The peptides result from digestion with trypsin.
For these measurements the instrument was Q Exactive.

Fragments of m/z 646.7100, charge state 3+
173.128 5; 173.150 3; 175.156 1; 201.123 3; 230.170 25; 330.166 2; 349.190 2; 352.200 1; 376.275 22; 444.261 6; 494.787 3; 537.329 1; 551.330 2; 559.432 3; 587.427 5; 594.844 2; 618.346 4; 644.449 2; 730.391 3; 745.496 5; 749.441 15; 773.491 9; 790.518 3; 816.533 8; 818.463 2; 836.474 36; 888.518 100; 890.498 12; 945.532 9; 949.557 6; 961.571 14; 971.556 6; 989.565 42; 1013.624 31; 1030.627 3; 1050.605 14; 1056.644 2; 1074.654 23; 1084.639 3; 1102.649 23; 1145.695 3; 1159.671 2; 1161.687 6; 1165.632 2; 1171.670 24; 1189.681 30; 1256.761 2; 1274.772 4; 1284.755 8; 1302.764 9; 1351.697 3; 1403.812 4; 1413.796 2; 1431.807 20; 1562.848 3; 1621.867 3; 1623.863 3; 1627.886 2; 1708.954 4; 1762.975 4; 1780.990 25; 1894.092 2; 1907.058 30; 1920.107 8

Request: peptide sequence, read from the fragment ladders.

Precursor: m/z 646.7100; charge: 3+; neutral mass: 1937.108 Da.

We read the y series from the C-terminus, starting from water plus a proton (19.018):
y1 376.275: +357.257 = K(+229.16)
y? 749.441: +373.166 = residues left unassigned
y? 836.474: +87.033 = S
y? 949.557: +113.083 = L/I
y? 1050.605: +101.048 = T
y? 1165.632: +115.027 = D
y? 1351.697: +186.065 = a gap (could be W, or A + D, or E + G, in either order)
Last y ion to MH+: 586.42 = K(+229.16) with the terminal +229.16

b ions: N-terminus first, starting mass one proton (1.007):
b1 587.427: +586.420 = K(+229.16) with the terminal +229.16
b2 644.449: +57.022 = G
b3 773.491: +129.042 = E
b4 888.518: +115.027 = D
b5 989.565: +101.047 = T
b6 1102.649: +113.084 = L/I
b7 1189.681: +87.032 = S
b8 1302.764: +113.083 = L/I
b9 1431.807: +129.043 = E
b10 1562.848: +131.041 = M
Taking water and the last b ion from MH+ leaves 357.26 = K(+229.16)

With a calculated mass of 1937.111 Da, [TMT6plex]-K[TMT6plex]GEDTISLEMK[TMT6plex] is the matched peptide. The ladders do not distinguish L from I.

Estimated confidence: almost certain
Peak annotations:
mz,ion
173.128,int(IS-CO)
201.123,int(IS)
230.170,tag ion
330.166,int(DTI)
376.275,y1
559.432,a1
587.427,b1
618.346,y3-H2O
644.449,b2
745.496,a3
749.441,y4
773.491,b3
818.463,y5-H2O
836.474,y5
888.518,b4
949.557,y6
961.571,a5
971.556,b5-H2O
989.565,b5
1050.605,y7
1074.654,a6
1084.639,b6-H2O
1102.649,b6
1161.687,a7
1165.632,y8
1171.670,b7-H2O
1189.681,b7
1274.772,a8
1284.755,b8-H2O
1302.764,b8
1351.697,y10
1403.812,a9
1413.796,b9-H2O
1431.807,b9
1562.848,b10